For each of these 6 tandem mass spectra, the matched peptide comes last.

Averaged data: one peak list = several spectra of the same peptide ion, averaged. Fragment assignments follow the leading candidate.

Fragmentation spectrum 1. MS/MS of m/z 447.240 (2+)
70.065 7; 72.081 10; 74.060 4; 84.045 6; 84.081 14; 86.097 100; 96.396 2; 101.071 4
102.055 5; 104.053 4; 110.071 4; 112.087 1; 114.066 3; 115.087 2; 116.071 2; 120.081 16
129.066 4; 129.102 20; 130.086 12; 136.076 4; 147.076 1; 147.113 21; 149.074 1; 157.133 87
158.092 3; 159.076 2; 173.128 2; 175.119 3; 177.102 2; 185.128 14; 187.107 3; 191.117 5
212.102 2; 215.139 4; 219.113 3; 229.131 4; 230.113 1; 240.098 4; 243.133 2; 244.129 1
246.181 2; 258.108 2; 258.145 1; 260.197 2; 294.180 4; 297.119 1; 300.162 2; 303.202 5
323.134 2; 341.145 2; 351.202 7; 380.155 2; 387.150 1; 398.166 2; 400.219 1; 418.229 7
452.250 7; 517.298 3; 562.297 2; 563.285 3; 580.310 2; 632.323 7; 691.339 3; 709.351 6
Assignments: y1 +K = 147.11, y2 +F = 294.18, y3 +G = 351.20, y4 +T = 452.25, y5 +Q = 580.31, y6 +E = 709.35, b2 +AL = 185.13, y1-H2O = 129.10, y1-NH3 = 130.09, y5-H2O = 562.30, y5-NH3 = 563.29, y6-H2O = 691.34, a2 = 157.13, internal TG = 159.08, internal QT-H2O = 212.10, internal LE-CO = 215.14, internal QT = 230.11, internal EQ-H2O = 240.10, internal LE = 243.13, internal EQ = 258.11, T immonium = 74.06, E-H2O immonium = 84.05, K-NH3 immonium = 84.08, L/I immonium = 86.10, Q immonium = 101.07, E immonium = 102.06, F immonium = 120.08
Candidate: ALEQTGFK - almost certain

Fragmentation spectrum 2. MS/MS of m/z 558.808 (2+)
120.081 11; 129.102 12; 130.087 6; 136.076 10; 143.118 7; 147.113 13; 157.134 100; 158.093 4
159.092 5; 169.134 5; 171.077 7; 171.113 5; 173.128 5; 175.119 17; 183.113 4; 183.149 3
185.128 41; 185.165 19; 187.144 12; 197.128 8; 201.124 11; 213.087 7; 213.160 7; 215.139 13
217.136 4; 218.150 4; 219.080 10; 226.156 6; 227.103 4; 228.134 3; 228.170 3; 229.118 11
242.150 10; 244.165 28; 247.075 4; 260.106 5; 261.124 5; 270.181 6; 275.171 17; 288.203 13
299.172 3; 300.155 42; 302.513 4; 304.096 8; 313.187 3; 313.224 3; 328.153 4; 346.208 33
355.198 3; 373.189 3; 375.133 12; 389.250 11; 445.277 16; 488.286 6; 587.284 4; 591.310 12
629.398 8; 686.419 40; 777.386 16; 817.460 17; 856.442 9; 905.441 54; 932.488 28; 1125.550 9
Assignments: y1 +K = 147.11, y2 +A = 218.15, y3 +G = 275.17, y4 +A = 346.21, y5 +V = 445.28, y7 +AL = 629.40, y8 +G = 686.42, y9 +M = 817.46, y10 +D = 932.49, b2 +AL = 185.13, b3 +D = 300.16, y1-H2O = 129.10, y1-NH3 = 130.09, y2-NH3 = 201.12, a2 = 157.13, internal VA-CO = 143.12, internal VA = 171.11, internal LV-CO = 185.17, internal LV = 213.16, internal DM-CO = 219.08, internal VAG = 228.13, internal LD = 229.12, internal GAL = 242.15, internal DM = 247.08, internal MGA = 260.11, internal VAGA = 299.17, internal DMG = 304.10, internal MGAL = 373.19, internal DMGA = 375.13
Candidate: ALDMGALVAGAK - almost certain
Organism: Escherichia coli

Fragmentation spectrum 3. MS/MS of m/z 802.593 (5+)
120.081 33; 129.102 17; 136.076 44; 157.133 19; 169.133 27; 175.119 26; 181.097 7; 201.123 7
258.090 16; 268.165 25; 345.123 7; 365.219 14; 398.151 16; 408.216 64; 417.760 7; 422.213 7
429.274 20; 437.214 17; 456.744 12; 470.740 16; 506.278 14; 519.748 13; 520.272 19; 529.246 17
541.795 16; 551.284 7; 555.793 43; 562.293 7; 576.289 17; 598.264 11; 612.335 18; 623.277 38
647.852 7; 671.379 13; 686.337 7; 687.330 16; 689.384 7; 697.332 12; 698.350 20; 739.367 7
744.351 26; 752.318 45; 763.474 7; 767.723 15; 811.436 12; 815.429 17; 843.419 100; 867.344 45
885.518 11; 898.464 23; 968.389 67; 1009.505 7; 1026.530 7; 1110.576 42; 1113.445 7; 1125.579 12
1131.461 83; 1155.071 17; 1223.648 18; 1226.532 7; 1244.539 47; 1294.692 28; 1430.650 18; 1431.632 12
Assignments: y1 +R = 175.12, y3 +FD = 437.21, y5 +GE = 623.28, y6 +E = 752.32, y7 +D = 867.34, y8 +T = 968.39, y9 +Y = 1131.46, y10 +I = 1244.54, y12 +SV = 1430.65, b6 = 687.33, b7 +G = 744.35, b8 +V = 843.42, b8 2+ = 422.21, b9 2+ +P = 470.74, b10 2+ +V = 520.27, b11 +A = 1110.58, b11 2+ = 555.79, b12 +I = 1223.65, b12 2+ = 612.34, b13 +A = 1294.69, b13 2+ = 647.85, y9-H2O = 1113.45, y10-H2O = 1226.53, a2 = 157.13, a8 = 815.43, internal LS = 201.12, internal PC(+57.02) = 258.09, internal PVA = 268.17, internal PC(+57.02)S = 345.12, internal PC(+57.02)SAL = 529.25, F immonium = 120.08, Y immonium = 136.08, y12 isotope = 1431.63
Candidate: ALAHFM(+15.99)GVPVAIAPTIASTDAPC(+57.02)SALSVIYTDEGEFDR - highly likely
Organism: Escherichia coli

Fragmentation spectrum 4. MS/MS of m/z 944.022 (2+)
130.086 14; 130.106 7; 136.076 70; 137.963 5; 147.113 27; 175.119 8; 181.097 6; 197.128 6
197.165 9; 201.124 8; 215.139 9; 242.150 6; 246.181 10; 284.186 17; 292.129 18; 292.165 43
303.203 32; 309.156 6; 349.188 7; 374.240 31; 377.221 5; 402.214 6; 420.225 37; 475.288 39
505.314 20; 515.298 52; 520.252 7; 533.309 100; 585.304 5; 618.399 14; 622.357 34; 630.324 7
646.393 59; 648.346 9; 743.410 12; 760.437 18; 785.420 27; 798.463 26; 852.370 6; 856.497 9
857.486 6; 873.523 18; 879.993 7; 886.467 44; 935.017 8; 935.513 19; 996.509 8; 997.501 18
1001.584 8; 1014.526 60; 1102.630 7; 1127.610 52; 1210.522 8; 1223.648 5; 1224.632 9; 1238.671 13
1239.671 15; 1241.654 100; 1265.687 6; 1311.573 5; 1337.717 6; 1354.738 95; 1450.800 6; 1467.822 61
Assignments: y1 +K = 147.11, y2 +V = 246.18, y3 +G = 303.20, y4 +A = 374.24, y5 +T = 475.29, y6 +F = 622.36, y7 +Y = 785.42, y8 +T = 886.47, y9 +Q = 1014.53, y10 +L = 1127.61, y11 +N = 1241.65, y12 +L = 1354.74, y13 +L = 1467.82, y14 2+ +K = 798.46, y15 2+ +Y = 879.99, b3 +AGY = 292.13, b4 +K = 420.23, b5 +L = 533.31, b6 +L = 646.39, b7 +N = 760.44, b8 +L = 873.52, b9 +Q = 1001.58, b10 +T = 1102.63, b11 +Y = 1265.69, y1-NH3 = 130.09, y9-H2O = 996.51, y9-NH3 = 997.50, y11-H2O = 1223.65, y11-NH3 = 1224.63, y12-NH3 = 1337.72, y13-NH3 = 1450.80, b4-H2O = 402.21, b5-H2O = 515.30, b7-NH3 = 743.41, b8-NH3 = 856.50, a5 = 505.31, a6 = 618.40, p-H2O 2+ = 935.02, p-NH3 2+ = 935.51, internal LQ = 242.15, internal YK = 292.17, internal GYK = 349.19, Y immonium = 136.08, b8-NH3 isotope = 857.49
Candidate: AGYKLLNLQTYFTAGVK - almost certain
Organism: Escherichia coli

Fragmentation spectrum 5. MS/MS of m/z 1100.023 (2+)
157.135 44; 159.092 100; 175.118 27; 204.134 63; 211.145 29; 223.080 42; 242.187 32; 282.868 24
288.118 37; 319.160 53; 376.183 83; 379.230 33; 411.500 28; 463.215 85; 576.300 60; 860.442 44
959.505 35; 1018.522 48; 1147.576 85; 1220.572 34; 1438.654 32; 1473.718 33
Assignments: y2 +GK = 204.13, y3 +N(+0.98) = 319.16, y4 +G = 376.18, y5 +S = 463.22, y6 +L = 576.30, y9 +NGI = 860.44, y10 +V = 959.51, y12 +GM = 1147.58, a2 = 157.14, W immonium = 159.09
Candidate: AISWSTDYQGMVNGILSGN(+0.98)GK - highly likely
Organism: Escherichia coli

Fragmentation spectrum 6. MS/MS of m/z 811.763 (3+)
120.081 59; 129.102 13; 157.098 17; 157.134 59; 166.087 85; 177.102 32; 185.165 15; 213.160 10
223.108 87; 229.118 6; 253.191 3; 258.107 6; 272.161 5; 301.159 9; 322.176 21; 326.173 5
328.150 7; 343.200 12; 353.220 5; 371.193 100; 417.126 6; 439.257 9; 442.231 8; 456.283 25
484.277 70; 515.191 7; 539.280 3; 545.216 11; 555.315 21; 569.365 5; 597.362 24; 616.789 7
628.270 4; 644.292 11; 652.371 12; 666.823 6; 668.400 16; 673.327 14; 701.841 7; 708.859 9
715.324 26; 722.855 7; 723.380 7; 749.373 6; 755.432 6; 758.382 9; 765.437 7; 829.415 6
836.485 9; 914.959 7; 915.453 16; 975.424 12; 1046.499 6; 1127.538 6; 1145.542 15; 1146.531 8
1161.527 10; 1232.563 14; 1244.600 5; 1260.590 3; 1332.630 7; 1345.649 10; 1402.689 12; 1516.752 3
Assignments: y1 +F = 166.09, y2 +G = 223.11, y3 +V = 322.18, b4 = 371.19, b5 +I = 484.28, b6 +I = 597.36, b7 +A = 668.40, b8 +S = 755.43, b18 2+ = 914.96, b9-H2O = 836.49, a2 = 157.13, a3 = 272.16, a4 = 343.20, a5 = 456.28, a6 = 569.37, internal VG-CO = 129.10, internal VG = 157.10, internal LV-CO = 185.17, internal LV = 213.16, internal LD = 229.12, internal EGDD = 417.13, F immonium = 120.08
Candidate: ALDAIIASVTESLKEGDDVALVGF - highly likely
Organism: Escherichia coli

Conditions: The origin of the sample is Escherichia coli. The method of fragmentation was HCD.